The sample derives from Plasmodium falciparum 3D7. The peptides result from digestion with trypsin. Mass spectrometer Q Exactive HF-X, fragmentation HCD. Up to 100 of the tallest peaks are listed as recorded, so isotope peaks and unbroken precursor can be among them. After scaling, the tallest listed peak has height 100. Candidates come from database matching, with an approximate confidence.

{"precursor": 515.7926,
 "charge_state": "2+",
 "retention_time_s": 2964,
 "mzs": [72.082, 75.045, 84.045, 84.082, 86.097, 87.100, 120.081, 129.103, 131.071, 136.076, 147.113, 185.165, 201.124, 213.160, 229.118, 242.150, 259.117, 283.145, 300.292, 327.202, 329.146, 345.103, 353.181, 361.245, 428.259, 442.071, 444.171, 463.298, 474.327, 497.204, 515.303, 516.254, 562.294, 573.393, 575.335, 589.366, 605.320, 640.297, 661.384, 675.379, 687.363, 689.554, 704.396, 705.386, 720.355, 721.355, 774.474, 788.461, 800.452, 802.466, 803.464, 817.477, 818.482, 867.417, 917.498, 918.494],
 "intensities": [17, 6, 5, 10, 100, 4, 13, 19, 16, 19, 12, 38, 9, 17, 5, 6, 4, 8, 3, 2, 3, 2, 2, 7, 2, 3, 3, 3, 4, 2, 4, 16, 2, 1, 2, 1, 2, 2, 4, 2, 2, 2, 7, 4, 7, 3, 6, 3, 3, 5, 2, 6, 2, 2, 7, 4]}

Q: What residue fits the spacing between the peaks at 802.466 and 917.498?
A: The spacing of 115.032 matches aspartate (D), whose residue mass is 115.027.

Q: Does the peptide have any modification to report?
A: No, none to report.

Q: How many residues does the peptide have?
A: Peptide length = 9 residues.

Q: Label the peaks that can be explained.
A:
147.113,y1
361.245,y3
474.327,y4
573.393,y5
802.466,y7
917.498,y8
229.118,b2
129.103,y1-H2O
201.124,a2
185.165,internal VI-CO
213.160,internal VI
327.202,internal NVI
329.146,internal DNV
345.103,internal DDN
444.171,internal DDNV
72.082,immonium V
84.082,immonium K-NH3
86.097,immonium L/I
87.100,immonium L/I isotope
803.464,y7 isotope
918.494,y8 isotope

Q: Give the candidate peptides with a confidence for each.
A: IDDNVITIK
Estimated confidence: 0.99

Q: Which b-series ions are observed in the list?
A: b2.